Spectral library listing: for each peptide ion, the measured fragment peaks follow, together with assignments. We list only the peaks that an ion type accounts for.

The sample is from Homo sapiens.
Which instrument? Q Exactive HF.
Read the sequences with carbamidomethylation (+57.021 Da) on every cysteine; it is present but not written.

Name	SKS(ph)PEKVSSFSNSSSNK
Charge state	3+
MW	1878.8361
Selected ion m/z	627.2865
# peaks
102.056,76 <Imm-E>
120.081,115 <Imm-F>
129.102,999 <y1-18>
130.086,52 <y1-17>
147.113,66 <y1>
198.124,122 <b2-18>
199.108,37 <b2-17>
216.134,298 <b2>
244.129,35 <y2-17>
261.156,60 <y2>
285.156,48 <b3-98>
348.188,58 <y3>
355.198,32 <PEK internal>
435.221,54 <y4>
522.252,77 <y5>
609.228,37 <b5>
636.300,98 <y6>
706.301,33 <y7-17>
723.325,235 <y7>
737.326,39 <b6>
749.362,75 <y14^2+>
783.873,79 <y15-98^2+>
870.396,102 <y8>
957.422,95 <y9>
1044.461,170 <y10>
1143.529,48 <y11>
1271.616,34 <y12>
//
Confidence: 98%